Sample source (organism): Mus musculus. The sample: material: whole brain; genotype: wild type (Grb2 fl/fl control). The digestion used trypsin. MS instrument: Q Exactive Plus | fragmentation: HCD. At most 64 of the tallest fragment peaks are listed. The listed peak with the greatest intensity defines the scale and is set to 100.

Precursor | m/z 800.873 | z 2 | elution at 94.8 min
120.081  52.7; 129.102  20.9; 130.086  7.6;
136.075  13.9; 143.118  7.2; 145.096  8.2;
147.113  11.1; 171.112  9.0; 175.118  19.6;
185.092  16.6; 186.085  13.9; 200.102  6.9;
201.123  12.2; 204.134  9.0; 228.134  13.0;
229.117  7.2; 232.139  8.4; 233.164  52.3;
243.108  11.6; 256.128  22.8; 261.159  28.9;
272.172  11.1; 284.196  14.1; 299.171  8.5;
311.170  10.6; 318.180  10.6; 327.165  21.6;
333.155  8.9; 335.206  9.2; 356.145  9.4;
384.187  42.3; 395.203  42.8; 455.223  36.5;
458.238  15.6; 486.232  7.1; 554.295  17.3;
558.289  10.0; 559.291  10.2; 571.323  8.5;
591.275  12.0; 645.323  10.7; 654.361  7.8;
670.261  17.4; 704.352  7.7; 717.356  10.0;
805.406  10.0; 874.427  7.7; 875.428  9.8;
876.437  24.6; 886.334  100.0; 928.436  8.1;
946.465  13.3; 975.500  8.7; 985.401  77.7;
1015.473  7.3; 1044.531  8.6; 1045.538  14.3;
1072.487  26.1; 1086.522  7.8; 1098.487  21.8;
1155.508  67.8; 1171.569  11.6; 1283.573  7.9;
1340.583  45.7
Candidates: {"LFGQGLVSEC[+57.0215]DYGR": "99%"}
Chemical formula: C69H105N19O23S; Theoretical neutral mass: 1599.7351 Da; Matched intensity: 53%; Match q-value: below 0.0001; From protein: Cholesterol 24-hydroxylase (Cyp46a1, Q9WVK8); Precursor neutral mass: 1599.731 Da
Annotation:
  120.081 F immonium
  136.075 Y immonium
  143.118 GL-CO internal
  171.112 GL internal
  175.118 y1
  186.085 GQ internal
  232.139 y2
  233.164 a2
  243.108 GQG internal
  261.159 b2
  299.171 QGL internal
  318.180 b3
  333.155 FGQ internal
  395.203 y3
  486.232 b5-NH3
  670.261 y5
  886.334 y7
  985.401 y8
  1098.487 y9
  1155.508 y10
  1283.573 y11
  1340.583 y12